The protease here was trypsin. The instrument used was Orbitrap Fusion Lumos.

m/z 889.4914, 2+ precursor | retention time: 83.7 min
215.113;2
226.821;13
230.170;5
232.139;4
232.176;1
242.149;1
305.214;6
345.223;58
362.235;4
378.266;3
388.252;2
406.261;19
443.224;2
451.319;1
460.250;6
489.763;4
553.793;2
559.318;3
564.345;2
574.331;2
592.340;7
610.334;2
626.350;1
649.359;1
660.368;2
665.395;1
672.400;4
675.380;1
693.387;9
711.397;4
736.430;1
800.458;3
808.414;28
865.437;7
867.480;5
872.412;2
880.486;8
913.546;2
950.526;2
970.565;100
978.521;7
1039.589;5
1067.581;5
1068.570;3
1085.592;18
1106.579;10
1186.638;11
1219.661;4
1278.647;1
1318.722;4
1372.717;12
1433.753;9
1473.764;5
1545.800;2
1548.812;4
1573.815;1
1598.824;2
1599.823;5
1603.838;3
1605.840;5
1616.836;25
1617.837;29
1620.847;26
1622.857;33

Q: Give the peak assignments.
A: 970.565: y(9)+; 345.223: y(3)+; 808.414: b(4)+; 406.261: b(1)+; 1085.592: y(10)+; 1372.717: y(12)+; 1186.638: y(11)+; 1106.579: b(7)+; 693.387: b(3)+; 1433.753: b(10)+; 880.486: prec-H2O++; 865.437: b(5)+; 978.521: b(6)+; 592.340: b(2)+; 305.214: tag ion; 460.250: y(4)+; 1067.581: y(10)-H2O+; 232.139: y(2)+; 1219.661: b(8)+; 672.400: y(6)+; 1318.722: b(9)+; 800.458: y(7)+; 559.318: y(5)+; 378.266: a(1)+; 1068.570: y(10)-NH3+; 574.331: b(2)-H2O+; 564.345: a(2)+; 215.113: y(2)-NH3+; 913.546: y(8)+; 950.526: a(6)+; 443.224: y(4)-NH3+; 675.380: b(3)-H2O+; 665.395: a(3)+; 242.149: int. LQ

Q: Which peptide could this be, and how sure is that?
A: [+304.2071]-TWTN[+0.9840]GLQLVDLGR, firm

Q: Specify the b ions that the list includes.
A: b1, b2, b3, b4, b5, b6, b7, b8, b9 and b10.

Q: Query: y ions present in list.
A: y2, y3, y4, y5, y6, y7, y8, y9, y10, y11 and y12.

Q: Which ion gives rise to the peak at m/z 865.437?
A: m/z 865.437: b(5)+, the first 5 residues (TWTNG), charge 1+.